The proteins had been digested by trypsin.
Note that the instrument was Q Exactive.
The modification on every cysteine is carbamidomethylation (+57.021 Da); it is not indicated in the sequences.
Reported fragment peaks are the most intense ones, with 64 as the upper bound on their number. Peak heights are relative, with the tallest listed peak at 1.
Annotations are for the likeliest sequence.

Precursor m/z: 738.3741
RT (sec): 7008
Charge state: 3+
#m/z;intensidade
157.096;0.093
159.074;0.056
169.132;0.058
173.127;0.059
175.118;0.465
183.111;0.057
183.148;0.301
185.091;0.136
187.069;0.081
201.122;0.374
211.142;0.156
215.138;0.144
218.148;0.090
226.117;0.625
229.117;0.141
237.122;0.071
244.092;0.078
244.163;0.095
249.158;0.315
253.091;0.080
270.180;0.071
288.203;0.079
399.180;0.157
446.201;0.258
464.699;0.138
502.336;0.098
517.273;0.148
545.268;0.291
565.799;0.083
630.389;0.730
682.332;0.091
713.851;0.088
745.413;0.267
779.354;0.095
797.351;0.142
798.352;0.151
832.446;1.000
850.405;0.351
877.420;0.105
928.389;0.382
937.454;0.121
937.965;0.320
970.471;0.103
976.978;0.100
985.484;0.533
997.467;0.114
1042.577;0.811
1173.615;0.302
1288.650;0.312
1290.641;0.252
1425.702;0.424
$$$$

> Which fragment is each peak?
832.45 y8, 1042.58 y10, 630.39 y6, 226.12 b3-H2O, 985.48 y18^2+, 175.12 y1, 1425.70 y13, 201.12 IS internal, 1288.65 y12, 1173.62 y11, 183.15 PI-CO internal, 545.27 PSFNV internal, 745.41 y7, 446.20 PSFN internal, 211.14 PI internal, 215.14 TL internal, 185.09 PS internal, 976.98 y18-NH3^2+, 502.34 y4, 157.10 PS-CO internal, 682.33 b13-H2O^2+, 253.09 HD internal, 288.20 y2, 244.09 DGA internal, 173.13 IS-CO internal, 183.11 IS-H2O internal

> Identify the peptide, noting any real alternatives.
GSVPSFNVHDMPISDGATLIR
Match confidence: firm, 99%

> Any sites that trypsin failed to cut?
No.

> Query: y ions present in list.
y1, y2, y4, y6, y7, y8, y10, y11, y12, y13 and y18.

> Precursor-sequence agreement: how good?
Calculated m/z: 738.3722; error: +2.6 ppm.